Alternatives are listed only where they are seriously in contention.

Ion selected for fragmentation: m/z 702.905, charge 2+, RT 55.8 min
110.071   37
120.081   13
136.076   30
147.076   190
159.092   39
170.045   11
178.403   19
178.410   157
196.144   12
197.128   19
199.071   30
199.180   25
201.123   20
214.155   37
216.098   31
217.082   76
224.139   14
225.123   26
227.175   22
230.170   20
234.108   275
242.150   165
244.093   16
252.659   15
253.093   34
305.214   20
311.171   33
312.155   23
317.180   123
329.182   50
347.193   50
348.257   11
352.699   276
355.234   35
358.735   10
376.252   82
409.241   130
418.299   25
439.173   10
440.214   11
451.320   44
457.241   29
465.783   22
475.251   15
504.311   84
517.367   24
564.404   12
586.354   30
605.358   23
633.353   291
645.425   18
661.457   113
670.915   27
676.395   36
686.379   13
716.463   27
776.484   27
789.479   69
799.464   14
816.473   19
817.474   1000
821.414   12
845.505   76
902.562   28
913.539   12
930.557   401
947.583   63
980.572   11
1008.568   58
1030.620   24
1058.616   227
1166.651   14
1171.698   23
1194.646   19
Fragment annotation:
- 147.076: y1
- 199.180: int(LL-CO)
- 201.123: int(LS)
- 214.155: int(LQ-CO)
- 216.098: y2-H2O
- 217.082: y2-NH3
- 227.175: int(LL)
- 234.108: y2
- 242.150: int(LQ)
- 305.214: whole tag
- 329.182: y3-H2O
- 347.193: y3
- 348.257: a1
- 355.234: int(LLQ)
- 376.252: b1
- 457.241: y4-H2O
- 475.251: y4
- 504.311: b2
- 605.358: a3
- 633.353: b3
- 686.379: b4-H2O
- 789.479: a5
- 799.464: b5-H2O
- 817.474: b5
- 902.562: a6
- 913.539: b6-NH3
- 930.557: b6
- 1030.620: a7
- 1058.616: b7
- 1171.698: b8
Best candidate: [+304.2071]-AQEALLQLSQ, probability 99%
Intensity explained: 65%; Cleavages seen: 8 of 9; From protein: Perilipin-3 (PLIN3, O60664); Observed mass: 1403.795 Da; Cleavage: one end was not made by the enzyme

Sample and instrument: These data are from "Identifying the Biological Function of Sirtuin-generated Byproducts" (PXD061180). Derived from Homo sapiens. Conditions of this sample: strain: HCT116; material: cell lysate; extract: soluble fraction after 48-58 °C heat gradient; multiplexed treatments: water control, O-acetyl-ADP-ribose, ADP-ribose, nicotinamide, NAD, AMP (1 mM each). The digesting enzyme was trypsin. Which instrument and fragmentation? Orbitrap Fusion Lumos and HCD.